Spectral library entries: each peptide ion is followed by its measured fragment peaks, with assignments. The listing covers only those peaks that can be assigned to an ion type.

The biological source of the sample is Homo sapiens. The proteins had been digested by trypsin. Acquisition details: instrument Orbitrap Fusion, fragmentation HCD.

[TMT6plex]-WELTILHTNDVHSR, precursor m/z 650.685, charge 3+
175.12	22	y1
230.17	23	cleaved tag
239.11	8	int(HT)
251.15	15	int(LH)
262.15	10	y2
382.18	11	y3-NH3
388.25	5	a1
399.21	9	y3
416.25	10	b1
474.22	22	y8-H2O²⁺
481.25	7	y4-NH3
483.23	12	y8²⁺
498.28	45	y4
517.30	5	a2
545.29	44	b2
595.30	5	y5-H2O
613.30	6	y5
644.68	9	prec-H2O³⁺
658.38	46	b3
710.32	9	y6-NH3
727.34	31	y6
731.43	8	a4
741.41	38	b4-H2O
759.42	100	b4
810.38	6	y7-H2O
828.39	69	y7
844.51	11	a5
854.49	16	b5-H2O
872.51	51	b5
947.44	15	y8-H2O
965.45	37	y8
985.59	29	b6
1060.52	7	y9-H2O
1078.53	15	y9
How sure: high, 99%

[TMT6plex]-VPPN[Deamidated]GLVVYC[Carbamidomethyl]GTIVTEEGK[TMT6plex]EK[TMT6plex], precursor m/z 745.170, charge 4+
133.04	11	immonium C(cam)
136.08	49	immonium Y
230.17	100	cleaved tag
319.11	11	int(C[Carbamidomethyl]GT)
329.24	30	b1
376.27	59	y1
460.30	11	y4²⁺
524.82	10	y5²⁺
579.31	10	int(PPN[Deamidated]GLV)
638.37	11	b4
639.87	27	y7²⁺
689.40	36	y8²⁺
695.39	41	b5
780.48	10	a6
808.48	55	b6
824.98	22	y11²⁺
904.99	18	y12²⁺
907.54	29	b7
986.53	12	y13²⁺
1006.61	18	b8
1278.73	16	y7
How sure: fairly high, 95%

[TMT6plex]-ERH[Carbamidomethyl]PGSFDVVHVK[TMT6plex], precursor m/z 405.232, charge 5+
120.08	38	immonium F
155.08	5	int(PG)
230.17	30	cleaved tag
237.14	100	b3³⁺
288.49	6	b5³⁺
306.70	24	y3²⁺
331.22	56	a1
346.69	7	b3-NH3²⁺
350.13	3	int(SFD)
355.20	7	b3²⁺
356.24	4	y4²⁺
376.27	81	y1
432.24	8	b5²⁺
466.75	5	b6-H2O²⁺
467.25	7	b6-NH3²⁺
475.34	38	y2
475.75	9	b6²⁺
504.21	4	int(PGSFD)
515.31	4	b2
597.80	3	b8-H2O²⁺
598.29	5	b8-NH3²⁺
606.80	40	b8²⁺
612.40	18	y3
656.33	5	b9²⁺
711.47	5	y4
How sure: fairly high, 90%

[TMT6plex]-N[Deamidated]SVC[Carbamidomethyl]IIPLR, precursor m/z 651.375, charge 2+
133.04	14	immonium C(cam)
158.09	6	y1-NH3
175.12	62	y1
230.17	100	cleaved tag
271.17	10	y2-NH3
345.20	99	b1
347.14	10	int(SVC[Carbamidomethyl])
368.23	40	y3-NH3
385.25	24	y3
432.22	9	b2
498.34	6	y4
531.29	19	b3
663.33	6	a4
691.33	43	b4
771.46	7	y6
776.41	15	a5
804.41	33	b5
917.49	28	b6
957.55	92	y8
How sure: high, 99%

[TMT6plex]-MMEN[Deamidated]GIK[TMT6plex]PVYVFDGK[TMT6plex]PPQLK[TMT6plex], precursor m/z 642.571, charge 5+
120.08	45	immonium F
136.08	47	immonium Y
169.13	25	int(PV-CO)
197.13	18	int(PV)
226.12	5	int(PQ)
230.17	71	cleaved tag
323.17	5	int(PPQ)
357.74	10	y4²⁺
360.19	10	int(PVY)
361.21	9	b1
376.27	24	y1
406.27	32	y5²⁺
415.29	15	int(GK[TMT6plex])
489.36	22	y2
492.25	10	b2
528.37	9	int(GIK[TMT6plex])
584.90	4	y6²⁺
600.39	4	y3-NH3
613.40	44	y7²⁺
617.42	8	y3
621.29	14	b3
623.34	8	b7-H2O²⁺
632.34	100	b7²⁺
649.39	6	y13³⁺
670.92	34	y8²⁺
677.38	17	int(FDGK[TMT6plex])
714.47	20	y4
730.40	47	b9²⁺
736.32	24	b4
744.45	46	y9²⁺
793.34	19	b5
793.98	10	y10²⁺
811.52	37	y5
811.94	34	b10²⁺
861.47	8	b11²⁺
How sure: high, 99%

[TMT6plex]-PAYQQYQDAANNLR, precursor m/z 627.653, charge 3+
136.08	100	immonium Y
158.09	5	y1-NH3
175.12	22	y1
229.09	3	int(NN)
230.17	61	cleaved tag
244.09	3	int(QD)
292.13	6	int(YQ)
370.26	8	a2
385.22	3	y3-NH3
398.26	51	b2
402.25	4	y3
516.29	9	y4
533.33	12	a3
561.32	50	b3
587.32	12	y5
658.36	26	y6
661.38	7	a4
689.38	34	b4
773.39	29	y7
800.42	4	b5-NH3
817.44	21	b5
884.42	9	y8-NH3
901.44	17	y8
980.50	3	b6
1064.51	10	y9
How sure: high, 99%